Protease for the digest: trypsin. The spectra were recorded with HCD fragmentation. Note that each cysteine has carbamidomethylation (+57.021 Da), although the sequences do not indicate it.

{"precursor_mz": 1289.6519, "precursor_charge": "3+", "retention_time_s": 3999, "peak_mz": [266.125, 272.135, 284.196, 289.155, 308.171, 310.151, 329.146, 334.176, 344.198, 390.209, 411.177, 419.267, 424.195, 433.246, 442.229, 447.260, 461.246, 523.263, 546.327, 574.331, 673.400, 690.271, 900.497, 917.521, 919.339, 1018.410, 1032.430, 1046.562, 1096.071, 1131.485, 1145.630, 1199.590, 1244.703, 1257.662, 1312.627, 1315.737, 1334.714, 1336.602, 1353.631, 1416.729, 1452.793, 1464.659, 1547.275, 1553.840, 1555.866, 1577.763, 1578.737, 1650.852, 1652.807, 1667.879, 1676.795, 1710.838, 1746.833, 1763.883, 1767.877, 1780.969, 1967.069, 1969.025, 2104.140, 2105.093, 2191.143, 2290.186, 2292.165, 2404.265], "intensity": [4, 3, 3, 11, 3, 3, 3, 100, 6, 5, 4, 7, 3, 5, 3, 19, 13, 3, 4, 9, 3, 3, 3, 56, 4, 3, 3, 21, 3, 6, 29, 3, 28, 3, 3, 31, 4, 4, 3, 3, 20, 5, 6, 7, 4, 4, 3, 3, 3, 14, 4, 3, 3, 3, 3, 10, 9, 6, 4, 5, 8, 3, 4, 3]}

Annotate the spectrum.
m/z 390.209: y3
m/z 461.246: y4
m/z 574.331: y5
m/z 673.400: y6
m/z 917.521: y8
m/z 1046.562: y9
m/z 1145.630: y10
m/z 1244.703: y11
m/z 1315.737: y12
m/z 1452.793: y13
m/z 1553.840: y14
m/z 1667.879: y15
m/z 1780.969: y16
m/z 1710.838: y29^2
m/z 334.176: b3
m/z 447.260: b4
m/z 546.327: b5
m/z 272.135: y2-NH3
m/z 900.497: y8-NH3
m/z 1650.852: y15-NH3
m/z 1652.807: y28-NH3^2
m/z 419.267: a4
m/z 266.125: HQ internal
m/z 284.196: VIA internal
m/z 308.171: HAV internal
m/z 310.151: THA internal
m/z 329.146: VND internal
m/z 344.198: PFV internal
m/z 424.195: NTHA internal
m/z 442.229: IVND internal

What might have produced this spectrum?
{"AYVIVNDSCYHQLVTHWLNTHAVVEPFVIATNR": "99%"}

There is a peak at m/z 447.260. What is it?
That peak, m/z 447.260, is b4: the first 4 residues (AYVI), charge 1+.